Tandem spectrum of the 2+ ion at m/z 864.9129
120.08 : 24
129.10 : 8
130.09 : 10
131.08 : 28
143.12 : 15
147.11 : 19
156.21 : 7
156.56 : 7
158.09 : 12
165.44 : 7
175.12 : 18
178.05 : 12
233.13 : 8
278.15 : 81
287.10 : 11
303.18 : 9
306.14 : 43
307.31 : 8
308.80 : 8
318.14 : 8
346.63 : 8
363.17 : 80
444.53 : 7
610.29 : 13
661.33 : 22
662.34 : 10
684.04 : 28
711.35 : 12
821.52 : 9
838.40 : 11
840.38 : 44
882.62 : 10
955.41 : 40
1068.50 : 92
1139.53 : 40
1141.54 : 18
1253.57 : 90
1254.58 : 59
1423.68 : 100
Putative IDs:
- (+57.02)-TFGINALDETSGYQR (confidence 40%)
Interpreted peaks:
120.08 immonium F
131.08 a1
158.09 y1-NH3
175.12 y1
278.15 a2
303.18 y2
306.14 b2
363.17 b3
610.29 y5
661.33 b6
711.35 y6
840.38 y7
955.41 y8
1068.50 y9
1139.53 y10
1253.57 y11
1423.68 y13

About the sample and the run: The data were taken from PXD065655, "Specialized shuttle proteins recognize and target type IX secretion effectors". Organism: Flavobacterium johnsoniae. Proteins were subjected to digestion with trypsin. MS instrument: Q Exactive Plus. Fragment m/z values are singly charged equivalents where a charge could be assigned, and as recorded otherwise.